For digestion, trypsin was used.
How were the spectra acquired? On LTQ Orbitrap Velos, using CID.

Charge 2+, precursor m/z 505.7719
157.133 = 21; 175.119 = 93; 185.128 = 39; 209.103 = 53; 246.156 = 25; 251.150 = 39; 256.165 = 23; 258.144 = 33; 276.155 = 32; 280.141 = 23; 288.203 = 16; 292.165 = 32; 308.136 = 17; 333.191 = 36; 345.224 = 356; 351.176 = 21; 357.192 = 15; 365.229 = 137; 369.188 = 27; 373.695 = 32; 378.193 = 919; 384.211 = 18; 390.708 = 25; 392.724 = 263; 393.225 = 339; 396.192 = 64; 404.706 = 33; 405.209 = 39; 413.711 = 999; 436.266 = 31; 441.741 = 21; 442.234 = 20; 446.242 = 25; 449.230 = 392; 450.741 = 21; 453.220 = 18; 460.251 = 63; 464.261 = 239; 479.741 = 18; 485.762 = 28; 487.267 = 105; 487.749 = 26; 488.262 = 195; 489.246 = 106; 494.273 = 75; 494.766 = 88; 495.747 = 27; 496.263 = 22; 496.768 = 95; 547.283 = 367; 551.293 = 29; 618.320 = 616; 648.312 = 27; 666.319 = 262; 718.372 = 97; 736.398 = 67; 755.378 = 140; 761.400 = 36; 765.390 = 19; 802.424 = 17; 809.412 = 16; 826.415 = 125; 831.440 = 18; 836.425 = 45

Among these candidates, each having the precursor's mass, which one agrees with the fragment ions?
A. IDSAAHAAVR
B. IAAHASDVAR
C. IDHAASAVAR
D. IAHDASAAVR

Candidate B. b and y ions matched to peaks: 6 for A, 19 for B, 7 for C and 9 for D.

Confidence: 99%
What each peak is: a2 (157.133) | y1 (175.119) | b2 (185.128) | int(AH) (209.103) | y2 (246.156) | b3 (256.165) | int(AAH) (280.141) | y3 (345.224) | int(AAHA) (351.176) | a4 (365.229) | y7-H2O++ (369.188) | y7++ (378.193) | b4 (393.225) | y8-H2O++ (404.706) | y8++ (413.711) | a5 (436.266) | y9++ (449.230) | y4 (460.251) | b5 (464.261) | parent-H2O++ (496.768) | y5 (547.283) | b6 (551.293) | y6 (618.320) | b7-H2O (648.312) | b7 (666.319) | y7 (755.378) | b8 (765.390) | y8 (826.415) | b9 (836.425)